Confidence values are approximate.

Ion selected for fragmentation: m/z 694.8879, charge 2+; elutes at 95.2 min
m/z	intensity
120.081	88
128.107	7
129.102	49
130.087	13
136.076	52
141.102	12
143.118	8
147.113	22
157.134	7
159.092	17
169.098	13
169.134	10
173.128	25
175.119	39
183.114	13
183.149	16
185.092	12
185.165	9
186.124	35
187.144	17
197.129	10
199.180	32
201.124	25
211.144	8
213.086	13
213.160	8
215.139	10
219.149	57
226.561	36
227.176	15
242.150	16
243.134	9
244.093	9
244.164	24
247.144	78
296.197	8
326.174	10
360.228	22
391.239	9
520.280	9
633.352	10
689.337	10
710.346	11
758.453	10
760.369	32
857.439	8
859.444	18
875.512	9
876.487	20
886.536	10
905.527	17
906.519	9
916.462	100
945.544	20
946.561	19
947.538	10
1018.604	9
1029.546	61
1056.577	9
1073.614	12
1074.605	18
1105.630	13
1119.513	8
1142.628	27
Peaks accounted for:
120.081  imm(F)
159.092  imm(W)
175.119  y(1)
185.165  internal VI-CO
199.180  internal IL-CO
213.160  internal VI
219.149  a(2)
227.176  internal IL
247.144  b(2)
360.228  b(3)
689.337  y(5)
760.369  y(6)
859.444  y(7)
916.462  y(8)
1029.546  y(9)
1142.628  y(10)
Matches:
  FVILGVANVWDR	very strong
Modifications: none | Formula: C66H101N17O16 | Precursor mass error: +0.0 ppm | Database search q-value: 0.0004

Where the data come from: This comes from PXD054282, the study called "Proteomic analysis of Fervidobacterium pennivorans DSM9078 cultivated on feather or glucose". Species of origin: Fervidobacterium pennivorans DSM 9078. Proteolysis was carried out with trypsin. Analysis was carried out on Orbitrap Exploris 480.